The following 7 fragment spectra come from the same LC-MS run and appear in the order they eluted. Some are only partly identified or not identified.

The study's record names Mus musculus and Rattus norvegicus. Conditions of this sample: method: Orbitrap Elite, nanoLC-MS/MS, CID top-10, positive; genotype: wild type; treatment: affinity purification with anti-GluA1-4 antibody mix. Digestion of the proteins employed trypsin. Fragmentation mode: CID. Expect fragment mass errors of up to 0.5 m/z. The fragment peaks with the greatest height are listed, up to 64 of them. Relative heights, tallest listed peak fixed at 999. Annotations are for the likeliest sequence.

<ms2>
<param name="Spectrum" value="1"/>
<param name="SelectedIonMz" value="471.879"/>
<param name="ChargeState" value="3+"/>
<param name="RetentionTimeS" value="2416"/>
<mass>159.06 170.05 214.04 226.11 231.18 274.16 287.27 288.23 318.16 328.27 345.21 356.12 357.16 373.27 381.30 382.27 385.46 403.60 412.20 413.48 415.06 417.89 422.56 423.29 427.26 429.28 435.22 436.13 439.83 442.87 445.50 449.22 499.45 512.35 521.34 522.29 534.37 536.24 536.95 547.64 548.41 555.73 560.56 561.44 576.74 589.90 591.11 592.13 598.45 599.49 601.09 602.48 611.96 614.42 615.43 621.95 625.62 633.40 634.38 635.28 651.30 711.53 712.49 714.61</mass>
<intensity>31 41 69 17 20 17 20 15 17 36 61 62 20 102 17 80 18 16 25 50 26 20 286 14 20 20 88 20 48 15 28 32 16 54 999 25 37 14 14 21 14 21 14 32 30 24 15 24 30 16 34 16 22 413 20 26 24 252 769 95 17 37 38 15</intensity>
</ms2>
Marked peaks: 449.22 y4; 382.27 y7²⁺ +KGE; 439.83 y8²⁺ +D; 521.34 y9²⁺ +Y; 614.42 y10²⁺ +W; 634.38 b10²⁺; 633.40 b4-H2O; 345.21 a2; 373.27 b2 or y7-H2O²⁺
Match: WWYDKGEC[Propionamide]GAK
Assignment confidence: 65%

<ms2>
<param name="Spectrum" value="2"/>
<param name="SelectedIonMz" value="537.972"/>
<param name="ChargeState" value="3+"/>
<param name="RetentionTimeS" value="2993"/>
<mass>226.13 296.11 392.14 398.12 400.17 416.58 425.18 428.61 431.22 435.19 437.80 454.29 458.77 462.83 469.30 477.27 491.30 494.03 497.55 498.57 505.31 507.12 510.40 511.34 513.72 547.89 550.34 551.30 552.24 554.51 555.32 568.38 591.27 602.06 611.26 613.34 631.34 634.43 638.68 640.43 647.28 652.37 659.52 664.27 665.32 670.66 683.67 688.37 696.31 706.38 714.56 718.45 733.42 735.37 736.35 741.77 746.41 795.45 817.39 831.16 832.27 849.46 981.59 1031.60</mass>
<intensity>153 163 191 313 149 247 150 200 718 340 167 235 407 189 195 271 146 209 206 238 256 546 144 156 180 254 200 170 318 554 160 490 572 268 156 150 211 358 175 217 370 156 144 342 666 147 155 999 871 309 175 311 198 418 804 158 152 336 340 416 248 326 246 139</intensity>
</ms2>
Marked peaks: 431.22 y4; 631.34 y6 +LS; 688.37 y7 +G; 817.39 y8 +E; 458.77 y9²⁺ +V; 714.56 y13²⁺; 469.30 b4; 568.38 b5 +V; 696.31 b6 +Q; 795.45 b7 +V; 398.12 b7²⁺; 462.83 b8²⁺ +E; 981.59 b9 +G; 491.30 b9²⁺; 547.89 b10²⁺ +L; 591.27 b11²⁺ +S; 733.42 b14²⁺ +GNI; 613.34 y6-H2O; 550.34 b5-H2O
Match: ALK[Formyl]QVQVEGLSGNIK
Assignment confidence: 55%
Close rivals: [Formyl]-ALKQVQVEGLSGNIK, 30%
The doubt is over which residue is modified.

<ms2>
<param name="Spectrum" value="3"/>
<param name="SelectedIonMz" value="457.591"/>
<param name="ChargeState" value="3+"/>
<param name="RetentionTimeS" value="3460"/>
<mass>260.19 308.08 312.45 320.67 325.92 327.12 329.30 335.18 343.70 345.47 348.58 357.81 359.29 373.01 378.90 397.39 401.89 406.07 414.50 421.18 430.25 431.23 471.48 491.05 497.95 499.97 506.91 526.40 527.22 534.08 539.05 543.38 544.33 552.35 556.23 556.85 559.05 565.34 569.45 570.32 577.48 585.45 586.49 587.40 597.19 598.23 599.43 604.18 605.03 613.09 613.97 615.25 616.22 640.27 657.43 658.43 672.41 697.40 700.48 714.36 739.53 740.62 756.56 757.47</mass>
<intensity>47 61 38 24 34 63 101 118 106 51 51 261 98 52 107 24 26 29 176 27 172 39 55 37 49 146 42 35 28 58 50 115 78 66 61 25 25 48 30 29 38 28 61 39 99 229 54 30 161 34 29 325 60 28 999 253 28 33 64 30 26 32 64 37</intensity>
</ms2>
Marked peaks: 359.29 y3 +VLK; 543.38 y5 +LA; 657.43 y6 +N; 329.30 y6²⁺; 756.56 y7 +V; 378.90 y7²⁺; 414.50 y8²⁺ +A; 499.97 y10²⁺ +GN; 615.25 b7; 714.36 b8 +V; 357.81 b8²⁺; 605.03 y12-H2O²⁺; 598.23 b7-NH3; 430.25 b5 or y4; 616.22 b7 isotope; 658.43 y6 isotope; 757.47 y7 isotope
Match: GSS[Formyl]LGNAVNLAVLK
Assignment confidence: 35%
Close rivals: GS[Formyl]SLGNAVNLAVLK, 20%; [Formyl]-GSSLGNAVNLAVLK, 15%
The doubt is over which residue is modified.

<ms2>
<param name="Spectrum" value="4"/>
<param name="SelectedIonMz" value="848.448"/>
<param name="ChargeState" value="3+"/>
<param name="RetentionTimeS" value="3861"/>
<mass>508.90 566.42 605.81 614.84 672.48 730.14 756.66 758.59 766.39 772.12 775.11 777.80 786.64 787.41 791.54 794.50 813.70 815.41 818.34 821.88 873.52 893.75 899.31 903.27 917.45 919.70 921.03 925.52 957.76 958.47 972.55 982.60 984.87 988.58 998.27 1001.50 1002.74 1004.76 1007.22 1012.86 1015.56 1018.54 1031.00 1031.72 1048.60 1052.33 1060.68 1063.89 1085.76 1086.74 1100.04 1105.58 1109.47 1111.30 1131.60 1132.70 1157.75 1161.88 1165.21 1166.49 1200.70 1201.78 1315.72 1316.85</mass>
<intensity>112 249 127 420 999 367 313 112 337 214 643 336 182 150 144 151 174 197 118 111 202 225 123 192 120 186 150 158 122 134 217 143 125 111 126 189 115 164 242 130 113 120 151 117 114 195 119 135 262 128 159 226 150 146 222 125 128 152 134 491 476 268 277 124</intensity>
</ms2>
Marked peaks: 758.59 y7; 873.52 y8 +D; 972.55 y9 +V; 1085.76 y10 +I; 1200.70 y11 +D; 1315.72 y12 +N[Deamidated]; 772.12 y14²⁺ +KV; 1052.33 y18²⁺; 1166.49 y20²⁺ +LD; 1001.50 b8; 614.84 b10²⁺ +KV; 672.48 b11²⁺ +N[Deamidated]; 730.14 b12²⁺ +D; 786.64 b13²⁺ +I; 893.75 b15²⁺ +VD; 957.76 b16²⁺ +Q; 1007.22 b17²⁺ +V; 1086.74 y10 isotope; 1201.78 y11 isotope; 1316.85 y12 isotope
Match: VILDC[Carbamidomethyl]ERDKVN[Deamidated]DIVDQVITIGK
Assignment confidence: 98%
Modified residues: carbamidomethylation on C5 and deamidation on N11; Formula: C109H187N29O38S; Bonds covered: 11 of 21; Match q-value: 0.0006

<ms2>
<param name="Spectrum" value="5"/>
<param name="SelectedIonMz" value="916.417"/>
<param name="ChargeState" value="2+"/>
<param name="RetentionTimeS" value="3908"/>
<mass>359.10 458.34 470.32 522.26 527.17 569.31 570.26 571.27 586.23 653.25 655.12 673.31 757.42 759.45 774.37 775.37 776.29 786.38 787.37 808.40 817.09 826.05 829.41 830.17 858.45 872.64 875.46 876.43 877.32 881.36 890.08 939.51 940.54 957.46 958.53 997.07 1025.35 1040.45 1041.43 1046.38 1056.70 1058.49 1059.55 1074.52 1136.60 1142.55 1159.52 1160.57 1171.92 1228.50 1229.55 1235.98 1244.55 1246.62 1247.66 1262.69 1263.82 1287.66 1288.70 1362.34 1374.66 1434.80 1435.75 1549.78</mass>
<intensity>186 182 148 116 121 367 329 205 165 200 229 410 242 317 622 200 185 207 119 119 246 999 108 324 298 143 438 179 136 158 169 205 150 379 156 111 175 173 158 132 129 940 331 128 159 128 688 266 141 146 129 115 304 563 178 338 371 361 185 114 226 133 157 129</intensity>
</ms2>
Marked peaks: 673.31 y5; 786.38 y6 +I; 957.46 y8 +GN; 1058.49 y9 +T; 1246.62 y11 +GM; 1374.66 y12 +Q; 359.10 b3 +MVQ; 458.34 b4 +V; 586.23 b5 +Q; 774.37 b7 +GM; 875.46 b8 +T; 1046.38 b10 +GN; 1159.52 b11 +I; 1287.66 b12 +Q; 1434.80 b13 +F; 1549.78 b14 +D; 527.17 y4-H2O; 1040.45 y9-H2O; 569.31 b5-NH3; 757.42 b7-NH3; 858.45 b8-NH3; 1142.55 b11-NH3; 775.37 b7 isotope; 787.37 y6 isotope; 876.43 b8 isotope; 958.53 y8 isotope; 1059.55 y9 isotope; 1160.57 b11 isotope; 1247.66 y11 isotope; 1288.70 b12 isotope
Match: MVQVQGMTGNIQFDTY
Assignment confidence: 99%
Modified residues: none; Formula: C79H122N20O26S2; Bonds covered: 10 of 15; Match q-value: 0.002

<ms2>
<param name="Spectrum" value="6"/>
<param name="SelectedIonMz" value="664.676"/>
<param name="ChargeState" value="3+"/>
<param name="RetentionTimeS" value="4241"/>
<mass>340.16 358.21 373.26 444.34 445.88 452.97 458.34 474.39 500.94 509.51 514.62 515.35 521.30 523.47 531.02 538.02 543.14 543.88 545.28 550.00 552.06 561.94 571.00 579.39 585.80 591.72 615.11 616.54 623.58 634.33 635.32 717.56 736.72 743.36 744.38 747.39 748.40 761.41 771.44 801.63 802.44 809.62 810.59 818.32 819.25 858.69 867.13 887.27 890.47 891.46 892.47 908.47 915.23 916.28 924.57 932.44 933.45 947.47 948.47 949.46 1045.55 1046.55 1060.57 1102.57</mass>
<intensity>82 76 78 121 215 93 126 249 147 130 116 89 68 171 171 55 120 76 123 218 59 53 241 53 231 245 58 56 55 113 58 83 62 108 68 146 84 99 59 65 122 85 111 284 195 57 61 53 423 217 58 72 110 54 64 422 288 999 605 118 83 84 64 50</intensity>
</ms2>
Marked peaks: 373.26 y3 +LLK; 545.28 y5 +GD; 743.36 y7 +TD[Dehydrated]; 890.47 y8 +F; 445.88 y8²⁺; 947.47 y9 +G; 474.39 y9²⁺; 1060.57 y10 +L; 531.02 y10²⁺; 623.58 y12²⁺ +AN; 358.21 b3 +GYH; 521.30 b4 +Y; 634.33 b5 +I; 747.39 b6 +I; 932.44 b8 +AN; 1045.55 b9 +L; 523.47 b9²⁺; 1102.57 b10 +G; 810.59 b15²⁺; 867.13 b16²⁺ +L; 340.16 b3-H2O; 818.32 b7 or y15²⁺; 635.32 b5 isotope; 748.40 b6 isotope; 891.46 y8 isotope; 933.45 b8 isotope; 948.47 y9 isotope
Match: GYHYIIANLGFTD[Dehydrated]GDLLK
Assignment confidence: 35%
Close rivals: GYHYIIANLGFT[Dehydrated]DGDLLK, 30%; GYHYIIANLGFTDGD[Dehydrated]LLK, 5%
The doubt is over which residue is modified.

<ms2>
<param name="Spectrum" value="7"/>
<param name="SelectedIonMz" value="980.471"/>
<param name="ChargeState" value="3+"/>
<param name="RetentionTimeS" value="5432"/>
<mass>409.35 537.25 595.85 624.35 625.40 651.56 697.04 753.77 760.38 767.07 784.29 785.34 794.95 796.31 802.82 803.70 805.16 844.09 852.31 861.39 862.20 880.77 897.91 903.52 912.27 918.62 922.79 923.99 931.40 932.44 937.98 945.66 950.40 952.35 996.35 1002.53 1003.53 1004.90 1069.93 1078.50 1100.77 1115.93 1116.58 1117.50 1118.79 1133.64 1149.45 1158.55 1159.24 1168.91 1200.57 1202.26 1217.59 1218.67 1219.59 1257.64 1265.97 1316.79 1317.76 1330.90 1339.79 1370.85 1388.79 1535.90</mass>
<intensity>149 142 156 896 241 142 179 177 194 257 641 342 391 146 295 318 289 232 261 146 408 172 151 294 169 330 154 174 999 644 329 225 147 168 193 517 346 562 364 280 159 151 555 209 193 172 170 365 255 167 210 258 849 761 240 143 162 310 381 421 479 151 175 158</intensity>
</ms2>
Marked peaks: 409.35 y3 +FSR; 537.25 y4 +Q; 624.35 y5 +S; 784.29 y6 +C[Carbamidomethyl]; 931.40 y7 +F; 1002.53 y8 +A; 1116.58 y9 +N; 1217.59 y10 +T; 1316.79 y11 +V; 1133.64 b10; 862.20 b16²⁺; 1004.90 b19²⁺ +TNA; 1078.50 b20²⁺ +F; 1158.55 b21²⁺ +C[Carbamidomethyl]; 1202.26 b22²⁺ +S; 1339.79 b24²⁺ +QF; 1200.57 y10-NH3; 1330.90 b24-H2O²⁺; 625.40 y5 isotope; 785.34 y6 isotope; 932.44 y7 isotope; 1003.53 y8 isotope; 1117.50 y9 isotope; 1218.67 y10 isotope
Match: LTPHIDN[Deamidated]LEVANSFAVTNAFC[Carbamidomethyl]SQFSR
Assignment confidence: 45%
Close rivals: LTPHIDNLEVANSFAVTN[Deamidated]AFC[Carbamidomethyl]SQFSR, 15%; LTPHIDNLEVAN[Deamidated]SFAVTNAFC[Carbamidomethyl]SQFSR, 10%
The doubt is over which residue is modified.